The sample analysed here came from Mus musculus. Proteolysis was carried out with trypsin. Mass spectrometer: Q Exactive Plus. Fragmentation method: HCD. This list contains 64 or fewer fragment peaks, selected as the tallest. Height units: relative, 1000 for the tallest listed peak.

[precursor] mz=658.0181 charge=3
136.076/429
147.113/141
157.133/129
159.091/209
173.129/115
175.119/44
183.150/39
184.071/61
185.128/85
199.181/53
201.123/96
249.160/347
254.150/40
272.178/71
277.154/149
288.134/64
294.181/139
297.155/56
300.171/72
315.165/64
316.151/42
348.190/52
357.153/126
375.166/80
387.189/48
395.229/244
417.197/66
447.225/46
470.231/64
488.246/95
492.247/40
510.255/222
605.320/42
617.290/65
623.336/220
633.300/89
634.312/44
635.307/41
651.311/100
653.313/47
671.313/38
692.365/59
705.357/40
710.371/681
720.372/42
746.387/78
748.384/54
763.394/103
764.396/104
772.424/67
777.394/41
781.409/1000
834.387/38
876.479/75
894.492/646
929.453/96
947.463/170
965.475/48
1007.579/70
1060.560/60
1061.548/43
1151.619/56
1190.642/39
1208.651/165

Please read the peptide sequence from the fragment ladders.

With m/z 658.0181 and charge 3+, the precursor has a neutral mass of 1971.032 Da.

Take water plus a proton (19.018) as the start and read the y series from the C-terminus:
y1 147.113: +128.095 = K
y2 294.181: +147.068 = F
y3 395.229: +101.048 = T
y4 510.255: +115.026 = D
y5 623.336: +113.081 = L/I
y6 710.371: +87.035 = S
y7 781.409: +71.038 = A
y8 894.492: +113.083 = L/I
y9 1007.579: +113.087 = L/I
y11 1151.619: +144.040 = a mass that would fit G + S
y12 1208.651: +57.032 = G
Gap between the last y ion and the whole peptide (MH+): 763.39 = a stretch that the mass alone does not identify

b ladder, read from the N-terminal end, beginning with a proton (1.007):
b2 277.154: +276.147 = a mass that would fit L/I + Y
b? 651.311: +374.157 = a stretch that the mass alone does not identify
b? 764.396: +113.085 = L/I
b? 965.475: +201.079 = a mass that would fit N + S

That gives (276.147 Da)(374.157 Da)LG(144.040 Da)LLASLDTFK; these steps do not settle the rest. L stands for leucine or isoleucine, which have the same mass.

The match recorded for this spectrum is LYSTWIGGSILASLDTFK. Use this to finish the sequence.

276.147 = LY (calculated 276.147)
374.157 = STW (calculated 374.159)
144.040 = GS (calculated 144.053)
Total: 1971.035 Da calculated, 1971.032 Da from the precursor.

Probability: 99%
Annotated peaks:
781.409  y7
710.371  y6
894.492  y8
136.076  Imm-Y
249.160  a2
395.229  y3
510.255  y4
623.336  y5
159.091  Imm-W
947.463  b9-H2O
1208.651  y12
277.154  b2
147.113  y1
294.181  y2
157.133  internal LA-CO
357.153  internal STW-H2O
173.129  internal SI-CO
764.396  b6
763.394  y7-H2O
651.311  b5
201.123  internal SI
633.300  b5-H2O
185.128  internal LA
375.166  internal STW
746.387  b6-H2O
876.479  y8-H2O
300.171  internal WI
272.178  internal WI-CO
1007.579  y9
417.197  internal SLDT
315.165  internal IGGS
288.134  internal TW
692.365  y6-H2O
1151.619  y11
965.475  b9
387.189  internal ASLD
447.225  b4-H2O
316.151  internal SLD
492.247  y4-H2O
1190.642  y12-H2O